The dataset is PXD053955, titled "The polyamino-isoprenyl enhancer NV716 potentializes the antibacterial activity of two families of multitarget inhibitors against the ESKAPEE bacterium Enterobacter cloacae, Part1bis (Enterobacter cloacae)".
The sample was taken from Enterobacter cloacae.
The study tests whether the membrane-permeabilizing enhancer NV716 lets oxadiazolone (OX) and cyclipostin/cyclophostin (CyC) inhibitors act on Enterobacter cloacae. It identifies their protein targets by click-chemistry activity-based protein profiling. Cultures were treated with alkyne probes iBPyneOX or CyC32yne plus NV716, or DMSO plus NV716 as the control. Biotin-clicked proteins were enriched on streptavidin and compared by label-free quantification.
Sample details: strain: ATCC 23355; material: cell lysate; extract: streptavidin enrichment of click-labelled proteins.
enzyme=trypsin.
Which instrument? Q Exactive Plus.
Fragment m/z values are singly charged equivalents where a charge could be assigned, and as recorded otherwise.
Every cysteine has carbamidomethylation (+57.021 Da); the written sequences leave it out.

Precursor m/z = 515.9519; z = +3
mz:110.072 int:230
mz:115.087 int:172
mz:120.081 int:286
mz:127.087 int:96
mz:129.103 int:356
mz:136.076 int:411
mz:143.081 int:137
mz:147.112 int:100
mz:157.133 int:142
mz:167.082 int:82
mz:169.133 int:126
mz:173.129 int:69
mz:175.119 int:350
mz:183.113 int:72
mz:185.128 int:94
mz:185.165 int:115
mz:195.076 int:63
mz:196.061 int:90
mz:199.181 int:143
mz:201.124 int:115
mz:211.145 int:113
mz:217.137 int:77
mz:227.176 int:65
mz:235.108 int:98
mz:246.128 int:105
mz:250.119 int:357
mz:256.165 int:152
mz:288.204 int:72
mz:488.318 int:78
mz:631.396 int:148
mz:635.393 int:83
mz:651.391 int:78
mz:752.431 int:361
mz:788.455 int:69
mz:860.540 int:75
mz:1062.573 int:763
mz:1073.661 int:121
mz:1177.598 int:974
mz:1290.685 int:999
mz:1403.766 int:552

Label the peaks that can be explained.
| m/z | ion |
|---|---|
| 115.087 | a2 |
| 136.076 | Imm-Y |
| 143.081 | b2 |
| 157.133 | internal AL-28 |
| 175.119 | y1 |
| 185.128 | internal AL |
| 199.181 | internal LL-28 |
| 211.145 | internal PL |
| 227.176 | internal LL |
| 256.165 | b3 |
| 288.204 | y2 |
| 1062.573 | y8 |
| 1177.598 | y9 |
| 1290.685 | y10 |
| 1403.766 | y11 |

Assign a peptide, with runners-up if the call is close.
AALLDYTQERPLR
Confidence in the match: 98%

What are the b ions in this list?
b2 and b3.

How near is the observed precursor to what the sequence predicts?
Calc. m/z 515.9510, error +1.8 ppm.

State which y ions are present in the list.
y1, y2, y8, y9, y10 and y11.

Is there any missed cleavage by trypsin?
No site was missed.